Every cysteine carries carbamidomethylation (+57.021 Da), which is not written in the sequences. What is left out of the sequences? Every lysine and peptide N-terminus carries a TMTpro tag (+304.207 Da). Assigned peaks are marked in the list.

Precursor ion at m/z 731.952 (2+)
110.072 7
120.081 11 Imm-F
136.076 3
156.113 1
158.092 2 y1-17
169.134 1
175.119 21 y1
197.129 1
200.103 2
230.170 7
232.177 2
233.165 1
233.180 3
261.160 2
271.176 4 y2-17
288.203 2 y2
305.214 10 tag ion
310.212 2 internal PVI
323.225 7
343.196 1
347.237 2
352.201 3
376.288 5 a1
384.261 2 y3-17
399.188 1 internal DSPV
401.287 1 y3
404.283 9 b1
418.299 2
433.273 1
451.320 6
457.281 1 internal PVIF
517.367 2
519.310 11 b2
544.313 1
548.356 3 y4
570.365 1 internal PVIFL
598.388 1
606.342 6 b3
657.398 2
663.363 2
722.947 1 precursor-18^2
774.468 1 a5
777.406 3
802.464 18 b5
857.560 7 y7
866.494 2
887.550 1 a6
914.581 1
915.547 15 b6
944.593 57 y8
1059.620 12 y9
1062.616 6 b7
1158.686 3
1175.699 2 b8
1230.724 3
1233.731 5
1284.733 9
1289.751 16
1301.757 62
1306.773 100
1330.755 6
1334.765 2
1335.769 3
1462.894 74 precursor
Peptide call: VDSPVIFLIR - secure
Modifications: only the fixed ones
Formula: C63[13C]7H116N14[15N]2O17
From protein: Serpin B4-like (LOC103052876, A0A9F2RDI8)
Location: 369-378
Residues the ladder does not order: P4-V5

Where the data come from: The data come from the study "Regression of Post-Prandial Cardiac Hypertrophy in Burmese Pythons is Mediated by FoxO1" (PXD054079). The sample was obtained from Python bivittatus. The sample: material: heart ventricle tissue; mixed: pooled feeding timepoints (TMT multiplex). Digestion enzyme: trypsin. MS used: Q Exactive HF-X. Fragment m/z values are singly charged equivalents where a charge could be assigned, and as recorded otherwise.